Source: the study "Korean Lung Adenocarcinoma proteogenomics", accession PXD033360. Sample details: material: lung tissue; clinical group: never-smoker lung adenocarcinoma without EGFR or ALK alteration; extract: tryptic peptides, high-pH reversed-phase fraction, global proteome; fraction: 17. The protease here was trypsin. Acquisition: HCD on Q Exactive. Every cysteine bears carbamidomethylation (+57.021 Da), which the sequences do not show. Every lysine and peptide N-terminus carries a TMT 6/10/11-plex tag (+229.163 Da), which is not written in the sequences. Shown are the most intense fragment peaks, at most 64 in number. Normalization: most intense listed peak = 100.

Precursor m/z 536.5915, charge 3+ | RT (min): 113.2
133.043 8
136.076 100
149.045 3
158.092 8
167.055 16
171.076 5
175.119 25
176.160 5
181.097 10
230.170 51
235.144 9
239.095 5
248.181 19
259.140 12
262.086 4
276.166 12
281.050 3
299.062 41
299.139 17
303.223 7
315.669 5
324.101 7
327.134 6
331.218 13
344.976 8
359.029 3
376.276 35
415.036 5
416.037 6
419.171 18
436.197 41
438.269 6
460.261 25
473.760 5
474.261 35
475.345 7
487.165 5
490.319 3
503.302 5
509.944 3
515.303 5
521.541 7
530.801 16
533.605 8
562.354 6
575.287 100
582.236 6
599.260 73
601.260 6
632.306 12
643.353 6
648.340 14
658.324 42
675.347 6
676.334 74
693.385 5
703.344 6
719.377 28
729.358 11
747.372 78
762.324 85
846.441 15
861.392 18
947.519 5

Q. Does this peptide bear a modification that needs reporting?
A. No, there is none to report.

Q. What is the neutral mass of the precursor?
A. 1606.753 Da, the result of (m/z minus 1.00728) times 3.

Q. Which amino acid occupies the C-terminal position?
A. Arginine, written R.

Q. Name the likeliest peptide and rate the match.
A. TEDTAVYYCTR (0.99)

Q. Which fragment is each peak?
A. 133.04 -> immonium C(cam), 136.08 -> immonium Y, 158.09 -> y1-NH3, 175.12 -> y1, 230.17 -> intact tag, 259.14 -> y2-NH3, 262.09 -> internal CT, 276.17 -> y2, 299.14 -> internal YY-CO, 303.22 -> a1, 324.10 -> internal YC, 327.13 -> internal YY, 331.22 -> b1, 419.17 -> y3-NH3, 436.20 -> y3, 460.26 -> b2, 487.17 -> internal YYC, 575.29 -> b3, 582.24 -> y4-NH3, 599.26 -> y4, 648.34 -> a4, 658.32 -> b4-H2O, 676.33 -> b4, 719.38 -> a5, 729.36 -> b5-H2O, 747.37 -> b5, 762.32 -> y5, 846.44 -> b6, 861.39 -> y6

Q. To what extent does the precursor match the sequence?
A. The theoretical value, m/z 536.5906, yields a relative error of +1.7 ppm.

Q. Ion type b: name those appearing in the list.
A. b1, b2, b3, b4, b5 and b6.

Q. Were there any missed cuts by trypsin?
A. None.